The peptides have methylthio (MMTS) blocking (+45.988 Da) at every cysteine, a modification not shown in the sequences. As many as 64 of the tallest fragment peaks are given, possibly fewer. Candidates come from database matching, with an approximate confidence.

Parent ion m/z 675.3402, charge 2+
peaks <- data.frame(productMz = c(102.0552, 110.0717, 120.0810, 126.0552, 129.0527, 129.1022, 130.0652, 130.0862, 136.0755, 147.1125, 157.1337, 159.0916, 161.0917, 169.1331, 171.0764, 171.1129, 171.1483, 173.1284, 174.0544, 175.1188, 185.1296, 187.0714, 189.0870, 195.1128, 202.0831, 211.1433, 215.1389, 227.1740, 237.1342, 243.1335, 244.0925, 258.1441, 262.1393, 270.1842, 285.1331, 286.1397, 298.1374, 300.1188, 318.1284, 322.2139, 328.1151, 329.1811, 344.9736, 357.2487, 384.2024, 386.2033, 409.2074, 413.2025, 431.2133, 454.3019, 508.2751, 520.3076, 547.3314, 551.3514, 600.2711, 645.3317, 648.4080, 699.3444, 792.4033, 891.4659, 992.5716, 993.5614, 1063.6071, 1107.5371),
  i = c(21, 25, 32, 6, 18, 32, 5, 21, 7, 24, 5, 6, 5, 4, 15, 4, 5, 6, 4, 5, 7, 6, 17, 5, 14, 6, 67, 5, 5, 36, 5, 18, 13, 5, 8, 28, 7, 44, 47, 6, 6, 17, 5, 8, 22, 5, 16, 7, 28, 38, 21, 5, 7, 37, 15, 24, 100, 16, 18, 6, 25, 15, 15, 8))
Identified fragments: E immonium (102.0552) | H immonium (110.0717) | F immonium (120.0810) | y1-H2O (129.1022) | y1-NH3 (130.0862) | y1 (147.1125) | a2 (215.1389) | b2 (243.1335) | y2 (262.1393) | VFH internal (384.2024) | y3 (409.2074) | y4 (508.2751) | y5 (645.3317) | y6 (792.4033) | y7 (891.4659) | y9 (1107.5371)
What it could be:
#1 IEDTVFHVFDK - near certain, 99%
Precursor mass error: -0.3 ppm
Explained intensity: 36%
Protein match: Exosome complex exonuclease RRP44 (DIS3, Q9Y2L1)
Protein positions: 896-906
Species: Homo sapiens
Order taken from the database: I1-E2, D3-T4

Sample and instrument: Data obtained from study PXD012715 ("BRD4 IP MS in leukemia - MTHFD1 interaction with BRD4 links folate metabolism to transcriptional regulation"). The sample analysed here came from Homo sapiens. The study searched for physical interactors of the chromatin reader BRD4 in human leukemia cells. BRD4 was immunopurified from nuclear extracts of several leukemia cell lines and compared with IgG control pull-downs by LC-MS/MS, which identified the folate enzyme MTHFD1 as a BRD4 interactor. The proteins were cleaved with trypsin. Acquisition: HCD on Q Exactive.